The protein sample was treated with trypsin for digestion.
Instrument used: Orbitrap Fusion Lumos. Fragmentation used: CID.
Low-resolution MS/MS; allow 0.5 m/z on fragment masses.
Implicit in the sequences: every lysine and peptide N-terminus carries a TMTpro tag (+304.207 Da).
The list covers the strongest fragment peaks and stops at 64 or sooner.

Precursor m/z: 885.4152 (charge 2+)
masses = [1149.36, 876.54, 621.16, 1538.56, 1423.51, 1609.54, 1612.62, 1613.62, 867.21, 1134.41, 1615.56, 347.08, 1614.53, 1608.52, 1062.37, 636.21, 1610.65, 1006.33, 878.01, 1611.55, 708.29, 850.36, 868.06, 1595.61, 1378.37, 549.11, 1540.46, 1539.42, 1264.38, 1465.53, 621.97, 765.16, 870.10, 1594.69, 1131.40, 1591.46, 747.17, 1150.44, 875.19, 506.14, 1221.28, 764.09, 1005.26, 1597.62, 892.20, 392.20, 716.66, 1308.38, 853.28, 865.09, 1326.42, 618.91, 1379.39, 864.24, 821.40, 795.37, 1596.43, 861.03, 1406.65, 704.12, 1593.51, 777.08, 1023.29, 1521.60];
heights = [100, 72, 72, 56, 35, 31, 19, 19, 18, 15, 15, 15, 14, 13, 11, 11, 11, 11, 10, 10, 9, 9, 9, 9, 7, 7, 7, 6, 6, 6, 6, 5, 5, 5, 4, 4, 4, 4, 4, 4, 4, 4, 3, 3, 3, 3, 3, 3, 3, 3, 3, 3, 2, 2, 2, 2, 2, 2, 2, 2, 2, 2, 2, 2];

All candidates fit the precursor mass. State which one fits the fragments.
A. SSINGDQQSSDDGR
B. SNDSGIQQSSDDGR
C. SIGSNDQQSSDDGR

Option B, SNDSGIQQSSDDGR.

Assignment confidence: 99%
Labelled peaks:
y3 347.08
b1 392.20
b2 506.14
y5 549.11
b3 621.16
b3 13C 621.97
y6 636.21
b4 708.29
y7 764.09
b5 765.16
a6 850.36
y8-NH3 875.19
precursor-H2O 2+ 876.54
y8 892.20
y9 1005.26
b7 1006.33
y10 1062.37
y11-H2O 1131.40
b8 1134.41
y11 1149.36
y11 13C 1150.44
y12 1264.38
b10 1308.38
y13 1378.37
y13 13C 1379.39
b11 1423.51
b12-NH3 1521.60
b12 1538.56
b12 13C 1539.42
b13 1595.61
b13 13C 1596.43